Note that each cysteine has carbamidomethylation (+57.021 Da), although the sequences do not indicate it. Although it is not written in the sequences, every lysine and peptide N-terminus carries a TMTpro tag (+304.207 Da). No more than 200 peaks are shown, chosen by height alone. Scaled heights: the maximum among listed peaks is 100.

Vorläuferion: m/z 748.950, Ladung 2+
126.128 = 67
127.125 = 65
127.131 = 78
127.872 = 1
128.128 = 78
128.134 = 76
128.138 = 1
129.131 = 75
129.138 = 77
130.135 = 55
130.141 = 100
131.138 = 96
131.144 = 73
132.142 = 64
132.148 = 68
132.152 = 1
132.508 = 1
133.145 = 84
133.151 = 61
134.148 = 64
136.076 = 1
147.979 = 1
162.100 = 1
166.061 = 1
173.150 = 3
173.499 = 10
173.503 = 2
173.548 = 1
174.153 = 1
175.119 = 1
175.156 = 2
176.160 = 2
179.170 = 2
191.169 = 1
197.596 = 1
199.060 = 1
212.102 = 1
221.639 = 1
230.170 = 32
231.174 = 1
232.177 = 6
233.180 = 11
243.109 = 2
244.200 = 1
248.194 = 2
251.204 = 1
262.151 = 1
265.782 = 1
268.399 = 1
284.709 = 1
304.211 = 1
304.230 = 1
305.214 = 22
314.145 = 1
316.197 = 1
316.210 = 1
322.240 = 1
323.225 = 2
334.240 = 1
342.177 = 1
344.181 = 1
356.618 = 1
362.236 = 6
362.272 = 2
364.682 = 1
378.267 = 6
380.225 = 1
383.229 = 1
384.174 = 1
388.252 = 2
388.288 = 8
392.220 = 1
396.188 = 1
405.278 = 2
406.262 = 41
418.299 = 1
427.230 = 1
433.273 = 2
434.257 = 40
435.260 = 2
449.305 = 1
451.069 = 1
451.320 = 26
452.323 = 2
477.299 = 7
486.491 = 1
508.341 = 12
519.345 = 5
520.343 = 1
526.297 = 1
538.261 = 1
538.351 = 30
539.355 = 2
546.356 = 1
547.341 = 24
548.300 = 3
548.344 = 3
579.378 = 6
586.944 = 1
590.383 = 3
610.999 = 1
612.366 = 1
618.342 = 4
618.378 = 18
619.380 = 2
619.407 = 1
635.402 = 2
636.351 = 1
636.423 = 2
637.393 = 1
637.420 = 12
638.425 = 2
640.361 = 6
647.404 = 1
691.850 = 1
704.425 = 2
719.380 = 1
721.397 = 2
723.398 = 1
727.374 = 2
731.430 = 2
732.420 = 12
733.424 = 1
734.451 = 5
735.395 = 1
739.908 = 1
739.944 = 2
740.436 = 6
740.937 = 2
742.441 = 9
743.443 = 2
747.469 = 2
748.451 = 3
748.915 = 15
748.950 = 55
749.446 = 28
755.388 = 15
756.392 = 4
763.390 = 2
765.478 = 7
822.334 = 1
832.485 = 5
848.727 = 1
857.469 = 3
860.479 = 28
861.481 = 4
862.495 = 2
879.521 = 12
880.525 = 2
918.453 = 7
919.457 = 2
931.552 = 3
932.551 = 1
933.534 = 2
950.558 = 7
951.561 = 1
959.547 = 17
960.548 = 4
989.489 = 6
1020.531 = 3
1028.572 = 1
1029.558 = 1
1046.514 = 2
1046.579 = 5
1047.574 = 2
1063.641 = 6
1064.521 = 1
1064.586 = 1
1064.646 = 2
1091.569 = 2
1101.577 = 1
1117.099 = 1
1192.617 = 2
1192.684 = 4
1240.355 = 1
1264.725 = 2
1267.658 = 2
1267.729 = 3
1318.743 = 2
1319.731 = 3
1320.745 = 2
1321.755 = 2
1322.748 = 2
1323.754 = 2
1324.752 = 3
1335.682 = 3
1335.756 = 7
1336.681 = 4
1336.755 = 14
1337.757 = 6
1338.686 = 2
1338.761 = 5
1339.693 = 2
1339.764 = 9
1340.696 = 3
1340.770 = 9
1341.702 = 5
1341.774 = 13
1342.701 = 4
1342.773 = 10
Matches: {"ELANQVSK": "99%"}
Elemental formula: C53[13C]14H115N13[15N]4O20 | Explained intensity: 80% | Bond coverage: 7 of 7 | Measured neutral mass: 1495.885 Da | Order not fixed by the main ion series: none
Ion assignments:
- reporter, 130.141
- reporter, 131.138
- reporter, 133.145
- reporter, 127.131
- reporter, 128.128
- reporter, 129.138
- reporter, 128.134
- reporter, 129.131
- reporter, 131.144
- reporter, 132.148
- reporter, 126.128
- reporter, 127.125
- reporter, 132.142
- reporter, 134.148
- reporter, 133.151
- reporter, 130.135
- parent++, 748.950
- a1, 406.262
- b1, 434.257
- y2, 538.351
- b5, 860.479
- parent++ iso1, 749.446
- y1, 451.320
- b2, 547.341
- cleaved tag, 305.214
- b3, 618.378
- b6, 959.547
- y3, 637.420
- b4, 732.420
- y5, 879.521
- y6, 950.558
- y4, 765.478
- parent-NH3++, 740.436
- y7, 1063.641
- a5, 832.485
- a2, 519.345
- b7, 1046.579
- b5 iso1, 861.481
- b6 iso1, 960.548
- a3, 590.383
- b2 iso1, 548.344
- a6, 931.552
- y2 iso1, 539.355
- y1 iso1, 452.323
- b7 iso1, 1047.574
- parent-H2O++, 739.944
- b1 iso1, 435.260
- internal NQ, 243.109
- y7 iso1, 1064.646
- parent-NH3++ iso1, 740.937
- y5 iso1, 880.525
- b3 iso1, 619.380
- a4, 704.425
- y4-H2O, 747.469
- y3 iso1, 638.425
- y6-NH3, 933.534
- b4 iso1, 733.424
- y3-H2O, 619.407
- internal ANQ, 314.145
- y6 iso1, 951.561
- b7-NH3, 1029.558
- reporter, 128.138
- a6 iso1, 932.551
- b7-H2O, 1028.572
- y2-H2O, 520.343
- internal LANQ, 427.230
- reporter, 132.152
- internal NQV, 342.177

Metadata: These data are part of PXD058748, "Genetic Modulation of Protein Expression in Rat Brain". Sample origin: Rattus norvegicus. Experimental condition: material: whole brain. Enzyme used for proteolysis: trypsin. Spectra were recorded on Orbitrap Fusion using HCD fragmentation.